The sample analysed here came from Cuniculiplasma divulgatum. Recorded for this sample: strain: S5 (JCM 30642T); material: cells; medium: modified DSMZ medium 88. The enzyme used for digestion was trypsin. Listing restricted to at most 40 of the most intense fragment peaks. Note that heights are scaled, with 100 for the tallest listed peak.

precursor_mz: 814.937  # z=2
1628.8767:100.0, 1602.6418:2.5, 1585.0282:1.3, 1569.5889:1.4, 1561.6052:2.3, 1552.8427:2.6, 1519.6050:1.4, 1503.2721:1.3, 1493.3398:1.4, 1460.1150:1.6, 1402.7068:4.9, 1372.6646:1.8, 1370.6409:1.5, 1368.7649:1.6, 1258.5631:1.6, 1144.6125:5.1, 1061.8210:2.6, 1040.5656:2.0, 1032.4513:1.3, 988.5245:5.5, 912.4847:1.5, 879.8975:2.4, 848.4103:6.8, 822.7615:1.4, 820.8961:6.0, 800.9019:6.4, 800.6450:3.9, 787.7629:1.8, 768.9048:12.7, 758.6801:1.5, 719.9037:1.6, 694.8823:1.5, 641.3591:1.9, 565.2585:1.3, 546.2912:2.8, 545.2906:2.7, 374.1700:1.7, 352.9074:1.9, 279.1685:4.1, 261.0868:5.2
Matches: {"ILSGGNVIEGPGNFVR": "45%"}
Ions assigned: 641.3591 b7, 988.5245 y9, 1402.7068 y14, 1628.8767 precursor